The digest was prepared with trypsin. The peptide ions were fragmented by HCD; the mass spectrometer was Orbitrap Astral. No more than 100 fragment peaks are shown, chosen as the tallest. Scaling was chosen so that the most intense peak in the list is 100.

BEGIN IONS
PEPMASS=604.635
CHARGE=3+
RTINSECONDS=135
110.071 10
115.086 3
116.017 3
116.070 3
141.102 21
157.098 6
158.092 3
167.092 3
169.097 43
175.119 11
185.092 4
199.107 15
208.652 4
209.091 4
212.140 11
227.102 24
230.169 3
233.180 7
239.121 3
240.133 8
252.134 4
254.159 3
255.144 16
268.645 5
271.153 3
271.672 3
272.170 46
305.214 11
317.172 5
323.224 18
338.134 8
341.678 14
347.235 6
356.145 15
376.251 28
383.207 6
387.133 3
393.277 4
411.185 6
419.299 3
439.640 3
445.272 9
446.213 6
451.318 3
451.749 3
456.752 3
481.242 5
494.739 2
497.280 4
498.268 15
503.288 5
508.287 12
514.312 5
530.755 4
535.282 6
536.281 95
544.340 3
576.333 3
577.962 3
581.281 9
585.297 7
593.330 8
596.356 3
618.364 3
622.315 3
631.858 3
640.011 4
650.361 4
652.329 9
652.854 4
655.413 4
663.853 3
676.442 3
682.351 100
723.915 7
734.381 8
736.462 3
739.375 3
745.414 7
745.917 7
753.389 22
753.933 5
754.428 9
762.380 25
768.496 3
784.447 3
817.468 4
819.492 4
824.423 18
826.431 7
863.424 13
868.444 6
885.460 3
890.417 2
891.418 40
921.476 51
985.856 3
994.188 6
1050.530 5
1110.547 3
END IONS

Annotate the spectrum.
175.119 is y1, 272.170 is y2, 498.268 is y4, 585.297 is y5, 682.351 is y6, 341.678 is y6^2, 753.389 is y7, 824.423 is y8, 921.476 is y9, 1050.530 is y10, 376.251 is b1, 536.281 is b2, 762.380 is b4, 891.418 is b5, 158.092 is y1-17, 254.159 is y2-18, 255.144 is y2-17, 383.207 is y3-18, 481.242 is y4-17, 581.281 is y11-18^2, 508.287 is a2, 734.381 is a4, 863.424 is a5, 141.102 is internal PA-28, 157.098 is internal PS-28, 169.097 is internal PA, 185.092 is internal PS, 199.107 is internal PE-28, 209.091 is internal PE-18, 227.102 is internal PE, 240.133 is internal PAA, 338.134 is internal PEE-18, 356.145 is internal PEE, 387.133 is internal C[+57.0215]PE, 411.185 is internal PSPE, 305.214 is tag ion

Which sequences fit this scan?
[+304.2071]-AC[+57.0215]PEEPAAPSPEPR
Assignment confidence: confident
Close rivals: n/a

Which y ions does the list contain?
y1, y2, y4, y5, y6, y7, y8, y9 and y10.